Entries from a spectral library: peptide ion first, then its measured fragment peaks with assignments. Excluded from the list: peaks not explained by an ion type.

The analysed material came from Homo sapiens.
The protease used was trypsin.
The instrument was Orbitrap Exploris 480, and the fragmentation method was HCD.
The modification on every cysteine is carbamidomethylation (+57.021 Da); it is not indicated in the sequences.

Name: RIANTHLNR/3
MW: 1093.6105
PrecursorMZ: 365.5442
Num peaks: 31
157.109 32 y1-H2O
158.093 35 y1-NH3
175.120 244 y1
211.119 37 internal TH-CO
223.156 42 internal HL-CO
239.115 32 internal TH
251.151 40 internal HL
270.157 321 y4 2+
270.194 60 b2
272.137 93 y2-NH3
289.163 241 y2
313.235 41 a3
320.681 57 y5 2+
341.230 140 b3
347.195 115 b6 2+
359.541 116 precursor-H2O 3+
359.871 239 precursor-NH3 3+
385.220 66 y3-NH3
402.247 999 y3
427.278 75 a4
438.248 37 b4-NH3
455.273 353 b4
469.763 57 y8 2+
522.280 33 y4-NH3
528.326 353 a5
538.311 162 b5-H2O
539.306 373 y4
556.321 330 b5
640.352 45 y5
693.380 32 b6
825.434 35 y7
Est. probability: 99%

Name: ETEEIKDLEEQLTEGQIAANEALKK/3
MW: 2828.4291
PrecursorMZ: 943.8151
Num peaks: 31
129.103 425 y1-H2O
147.113 264 y1
186.087 175 internal GQ
213.087 217 b2-H2O
231.098 246 b2
242.150 150 internal QL
258.108 138 internal EQ
259.093 142 internal EE
275.208 186 y2
315.130 137 internal EGQ
471.172 141 b4-H2O
489.183 232 b4
608.784 150 b10 2+
672.813 209 b11 2+
702.412 141 y6
773.454 395 y7
835.393 133 b14-H2O 2+
844.489 999 y8
940.461 130 b8-H2O
957.581 483 y9
958.468 152 b8
1069.499 158 b9-H2O
1085.624 135 y10
1087.521 178 b9
1142.655 735 y11
1171.135 131 y21 2+
1216.560 179 b10
1271.684 655 y12
1344.607 293 b11
1372.745 623 y13
1457.707 230 b12
Est. probability: 99%

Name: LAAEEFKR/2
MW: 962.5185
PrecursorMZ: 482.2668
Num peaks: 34
120.081 41 immonium F
143.082 52 internal AA
157.134 476 a2
158.093 10 y1-NH3
173.093 54 internal AE-CO
175.120 191 y1
185.129 426 b2
201.088 70 internal AE
256.166 56 b3
259.094 12 internal EE
272.125 16 internal AAE
276.172 13 internal FK
281.162 25 y4-H2O 2+
286.189 13 y2-NH3
303.215 30 y2
330.131 19 internal AEE
345.683 49 y5-H2O 2+
354.688 46 y5 2+
381.203 15 y6-H2O 2+
390.207 243 y6 2+
416.721 11 y7-H2O 2+
425.726 235 y7 2+
450.283 108 y3
561.317 15 y4-H2O
579.326 250 y4
690.356 36 y5-H2O
691.347 17 y5-NH3
708.369 319 y5
761.395 28 y6-H2O
762.380 46 y6-NH3
779.406 999 y6
832.435 19 y7-H2O
833.418 28 y7-NH3
850.444 577 y7
Est. probability: 99%

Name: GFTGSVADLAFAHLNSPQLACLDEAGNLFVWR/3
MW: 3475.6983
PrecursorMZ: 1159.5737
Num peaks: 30
120.081 506 immonium F
159.092 243 immonium W
175.119 429 y1
177.102 539 a2
205.097 287 b2
226.119 470 internal PQ
306.144 170 b3
339.203 190 internal PQL
361.197 344 y2
460.267 299 y3
607.334 244 y4
720.419 174 y5
830.398 159 b9-H2O
891.484 702 y7
901.440 186 b10-H2O
962.528 447 y8
1091.562 861 y9
1206.591 999 y10
1319.684 559 y11
1429.207 196 y25 2+
1464.721 397 y26 2+
1479.702 967 y12
1501.731 167 b15
1550.741 647 y13
1551.739 680 y13 isotope
1588.775 319 b16
1663.820 312 y14
1888.952 266 y16
2090.013 159 y18
2091.005 253 y18 isotope
Est. probability: 99%

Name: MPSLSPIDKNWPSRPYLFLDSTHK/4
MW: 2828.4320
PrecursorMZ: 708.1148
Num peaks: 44
120.081 817 immonium F
129.102 827 y1-H2O
130.086 166 y1-NH3
136.076 426 immonium Y
147.113 333 y1
157.097 275 internal PS-CO
159.092 460 immonium W
167.082 127 internal PS-H2O
173.128 257 internal SL-CO
185.092 403 internal PS
201.106 149 a2
201.124 326 internal SL
229.101 187 b2
280.166 193 internal PSL-H2O
284.172 195 y2
298.176 260 internal PSL
316.132 162 b3
385.209 176 internal PSLS
472.251 209 y4
587.279 150 y5
675.357 265 y23 4+
675.607 270 y23 4+ isotope
700.362 166 y6
771.911 121 y13-H2O 2+
772.069 344 y19 3+
772.408 603 y13-NH3 2+
780.912 999 y13 2+
801.083 276 y20 3+
801.419 513 y20 3+ isotope
847.436 186 y7
867.784 284 y22 3+
873.950 307 y14 2+
900.137 384 y23 3+
900.473 719 y23 3+ isotope
930.973 314 y15 2+
931.477 398 y15 2+ isotope
995.020 125 y16 2+
995.521 192 y16 2+ isotope
1052.538 129 y17 2+
1053.036 200 y17 2+ isotope
1109.074 112 y18 2+
1148.596 122 y19-H2O 2+
1157.602 434 y19 2+
1201.112 168 y20 2+
Est. probability: 99%